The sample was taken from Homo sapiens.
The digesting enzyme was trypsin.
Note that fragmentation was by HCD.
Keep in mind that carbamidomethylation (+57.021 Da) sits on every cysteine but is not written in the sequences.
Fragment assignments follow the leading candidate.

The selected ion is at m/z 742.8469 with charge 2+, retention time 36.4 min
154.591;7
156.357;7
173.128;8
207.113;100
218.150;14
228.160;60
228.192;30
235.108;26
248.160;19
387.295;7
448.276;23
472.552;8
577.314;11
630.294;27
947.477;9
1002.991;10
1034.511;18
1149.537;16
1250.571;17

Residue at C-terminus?
Residue: lysine (K).

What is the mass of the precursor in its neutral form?
Result 1483.679 Da; calc: (m/z − 1.00728) × 2.

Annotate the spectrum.
m/z 248.160: y2
m/z 448.276: y4
m/z 577.314: y5
m/z 947.477: y8
m/z 1034.511: y9
m/z 1149.537: y10
m/z 235.108: b2
m/z 207.113: a2

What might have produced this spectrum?
SFTDSNQQESITK (0.99)

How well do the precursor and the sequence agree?
The m/z calculates to 742.8468, so the error is +0.1 ppm.

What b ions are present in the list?
b2.